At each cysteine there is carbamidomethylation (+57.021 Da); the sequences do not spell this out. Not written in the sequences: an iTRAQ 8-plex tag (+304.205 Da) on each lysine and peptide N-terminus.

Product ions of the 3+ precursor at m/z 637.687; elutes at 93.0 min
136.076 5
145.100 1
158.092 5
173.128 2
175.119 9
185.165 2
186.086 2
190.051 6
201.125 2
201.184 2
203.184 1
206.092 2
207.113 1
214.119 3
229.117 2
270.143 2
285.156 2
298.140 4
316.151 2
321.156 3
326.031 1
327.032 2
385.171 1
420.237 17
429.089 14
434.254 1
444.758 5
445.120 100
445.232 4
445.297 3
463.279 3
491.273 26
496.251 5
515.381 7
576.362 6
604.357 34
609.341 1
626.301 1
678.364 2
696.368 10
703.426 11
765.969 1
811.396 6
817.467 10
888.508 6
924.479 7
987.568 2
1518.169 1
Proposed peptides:
* DALVNAVIDSLSAYR	high, 99%
PTMs: only the fixed ones
Molecular formula: C77[13C]7H139N22[15N]O27
Calculated mass: 1910.0416 Da
Share of listed intensity explained: 54%
Cleavages seen: 12 of 14
Protein: SEC24 homolog A, COPII coat complex component (Sec24a, D3ZZA8)
Neutral mass: 1910.039 Da
Order not shown by the fragments: S12-Y14
Peaks accounted for:
ion	m/z
imm. Y	136.08
y1-NH3	158.09
internal-SL-CO	173.13
y1	175.12
internal-NA	186.09
internal-SL	201.13
internal-VN	214.12
internal-ID	229.12
internal-VNA	285.16
internal-IDS-H2O	298.14
internal-IDS	316.15
y2-NH3	321.16
b1	420.24
a2	463.28
b2	491.27
y4	496.25
a3	576.36
b3	604.36
y5	609.34
y6-H2O	678.36
y6	696.37
b4	703.43
y7	811.40
b5	817.47
b6	888.51
y8	924.48
b7	987.57

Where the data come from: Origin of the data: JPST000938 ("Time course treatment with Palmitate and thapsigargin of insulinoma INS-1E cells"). Sample origin: Rattus rattus. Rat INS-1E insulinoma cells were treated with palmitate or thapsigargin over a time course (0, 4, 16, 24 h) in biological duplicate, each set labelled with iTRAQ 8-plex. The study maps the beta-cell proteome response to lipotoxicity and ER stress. The protease here was trypsin. Peptides were fragmented with HCD and the spectra were recorded on LTQ Orbitrap Velos.